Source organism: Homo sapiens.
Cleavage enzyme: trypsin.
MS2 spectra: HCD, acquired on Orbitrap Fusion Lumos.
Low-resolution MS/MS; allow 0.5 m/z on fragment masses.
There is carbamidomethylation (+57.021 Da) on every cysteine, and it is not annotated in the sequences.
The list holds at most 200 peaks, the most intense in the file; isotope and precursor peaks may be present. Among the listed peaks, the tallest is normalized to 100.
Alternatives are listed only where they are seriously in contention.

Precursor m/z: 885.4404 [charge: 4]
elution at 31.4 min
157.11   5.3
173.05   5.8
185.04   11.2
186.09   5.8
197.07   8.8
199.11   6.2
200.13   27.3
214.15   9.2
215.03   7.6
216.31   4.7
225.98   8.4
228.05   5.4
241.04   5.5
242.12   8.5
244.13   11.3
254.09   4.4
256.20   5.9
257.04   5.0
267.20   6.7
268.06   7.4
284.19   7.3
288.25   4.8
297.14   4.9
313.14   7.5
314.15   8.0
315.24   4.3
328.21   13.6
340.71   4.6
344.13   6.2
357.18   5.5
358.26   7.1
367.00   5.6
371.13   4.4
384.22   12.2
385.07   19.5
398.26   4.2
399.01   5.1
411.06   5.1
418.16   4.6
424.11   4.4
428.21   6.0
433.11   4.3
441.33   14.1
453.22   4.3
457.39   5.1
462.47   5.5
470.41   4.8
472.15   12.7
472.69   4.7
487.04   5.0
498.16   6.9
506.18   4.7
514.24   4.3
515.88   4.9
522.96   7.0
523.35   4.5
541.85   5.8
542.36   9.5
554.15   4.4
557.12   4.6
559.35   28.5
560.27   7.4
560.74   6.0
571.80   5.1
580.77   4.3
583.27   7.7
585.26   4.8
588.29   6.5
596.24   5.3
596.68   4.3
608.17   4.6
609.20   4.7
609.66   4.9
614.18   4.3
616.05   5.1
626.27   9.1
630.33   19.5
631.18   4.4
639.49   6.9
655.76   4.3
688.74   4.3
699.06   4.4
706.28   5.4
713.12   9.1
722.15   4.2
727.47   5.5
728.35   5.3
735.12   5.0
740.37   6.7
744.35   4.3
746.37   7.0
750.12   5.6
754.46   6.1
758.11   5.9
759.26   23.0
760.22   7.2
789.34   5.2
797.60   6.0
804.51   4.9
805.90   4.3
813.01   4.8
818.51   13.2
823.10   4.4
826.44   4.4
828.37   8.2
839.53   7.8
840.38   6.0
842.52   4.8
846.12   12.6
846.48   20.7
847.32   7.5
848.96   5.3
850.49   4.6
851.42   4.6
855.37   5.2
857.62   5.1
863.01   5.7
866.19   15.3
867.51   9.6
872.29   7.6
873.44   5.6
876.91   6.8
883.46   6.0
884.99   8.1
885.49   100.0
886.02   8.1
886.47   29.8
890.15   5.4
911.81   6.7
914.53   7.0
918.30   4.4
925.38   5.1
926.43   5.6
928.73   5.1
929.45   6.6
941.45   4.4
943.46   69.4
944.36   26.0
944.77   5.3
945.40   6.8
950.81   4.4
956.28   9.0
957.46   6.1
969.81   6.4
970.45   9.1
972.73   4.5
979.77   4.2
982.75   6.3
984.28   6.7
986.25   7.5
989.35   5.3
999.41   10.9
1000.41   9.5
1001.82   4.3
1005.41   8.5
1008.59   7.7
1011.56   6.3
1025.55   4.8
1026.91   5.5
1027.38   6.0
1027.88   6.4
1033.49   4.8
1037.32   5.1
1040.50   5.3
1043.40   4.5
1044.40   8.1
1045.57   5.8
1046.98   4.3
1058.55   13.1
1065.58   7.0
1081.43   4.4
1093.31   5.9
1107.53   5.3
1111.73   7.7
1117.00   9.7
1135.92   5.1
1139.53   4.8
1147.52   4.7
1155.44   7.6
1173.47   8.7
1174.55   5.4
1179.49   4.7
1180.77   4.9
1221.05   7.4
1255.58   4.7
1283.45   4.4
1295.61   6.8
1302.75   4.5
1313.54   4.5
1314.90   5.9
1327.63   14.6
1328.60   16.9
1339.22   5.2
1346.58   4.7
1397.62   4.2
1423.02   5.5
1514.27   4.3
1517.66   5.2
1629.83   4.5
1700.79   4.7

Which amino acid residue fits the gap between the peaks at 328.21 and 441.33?
The residue mass of leucine or isoleucine (L/I) is 113.08, which matches the gap of 113.12.

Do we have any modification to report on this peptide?
No, none to report.

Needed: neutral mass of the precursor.
Neutral mass: 3537.732 Da; formula: (m/z − 1.00728) × 4.

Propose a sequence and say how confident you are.
1. AKQLAALTLEDEEEVKKEADPGETPSEAPSEAR (prob. 99%)

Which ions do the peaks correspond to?
157.11 [y1-H2O]; 200.13 [b2]; 328.21 [b3]; 357.18 [y3-H2O]; 441.33 [b4]; 522.96 [y10++]; 559.35 [y5]; 560.27 [y5 isotope]; 583.27 [b6]; 630.33 [y6]; 631.18 [y6 isotope]; 759.26 [y7]; 760.22 [y7 isotope]; 797.60 [b8]; 846.48 [y8]; 847.32 [y8 isotope]; 926.43 [y9-NH3]; 943.46 [y9]; 944.36 [y9 isotope]; 999.41 [y19++]; 1044.40 [y10]; 1045.57 [y10 isotope]; 1173.47 [y11]; 1174.55 [y11 isotope]; 1327.63 [y13]; 1514.27 [y28++]

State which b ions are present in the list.
b2, b3, b4, b6 and b8.

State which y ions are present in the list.
y5, y6, y7, y8, y9, y10, y11, y13, y19 and y28.